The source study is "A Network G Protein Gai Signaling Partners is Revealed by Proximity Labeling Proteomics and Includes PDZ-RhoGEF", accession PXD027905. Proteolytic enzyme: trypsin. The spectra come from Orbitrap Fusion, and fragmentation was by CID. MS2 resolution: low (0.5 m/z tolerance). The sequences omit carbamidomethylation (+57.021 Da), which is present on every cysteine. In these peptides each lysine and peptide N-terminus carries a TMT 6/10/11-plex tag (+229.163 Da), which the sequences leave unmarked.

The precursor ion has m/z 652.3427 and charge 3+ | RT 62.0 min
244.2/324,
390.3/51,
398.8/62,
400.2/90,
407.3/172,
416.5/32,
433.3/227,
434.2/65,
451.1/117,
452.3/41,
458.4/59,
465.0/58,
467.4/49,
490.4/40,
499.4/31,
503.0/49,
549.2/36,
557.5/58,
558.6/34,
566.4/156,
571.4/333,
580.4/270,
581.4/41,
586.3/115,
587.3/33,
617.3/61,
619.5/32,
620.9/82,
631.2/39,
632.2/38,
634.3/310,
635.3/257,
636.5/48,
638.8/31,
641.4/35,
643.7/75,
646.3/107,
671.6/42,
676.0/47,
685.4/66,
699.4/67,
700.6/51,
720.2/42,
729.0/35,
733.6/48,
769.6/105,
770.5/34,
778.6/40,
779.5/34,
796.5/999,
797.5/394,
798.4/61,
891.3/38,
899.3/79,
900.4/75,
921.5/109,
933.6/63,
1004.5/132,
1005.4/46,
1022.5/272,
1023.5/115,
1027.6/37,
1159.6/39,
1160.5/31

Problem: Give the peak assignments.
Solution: 400.2 is y4, 467.4 is y9^2, 499.4 is y5, 571.4 is b10-H2O^2, 580.4 is b10^2, 586.3 is y6, 587.3 is y6 isotope, 646.3 is p-H2O^3, 685.4 is b12^2, 699.4 is y7, 729.0 is b13^2, 769.6 is b14-H2O^2, 796.5 is y8, 797.5 is y8 isotope, 921.5 is b8, 933.6 is y9, 1004.5 is b9-H2O, 1022.5 is b9, 1023.5 is b9 isotope, 1159.6 is b10, 1160.5 is b10 isotope

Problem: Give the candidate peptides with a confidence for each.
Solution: SQSSGSSATHPISVPGAR (confidence 0.99)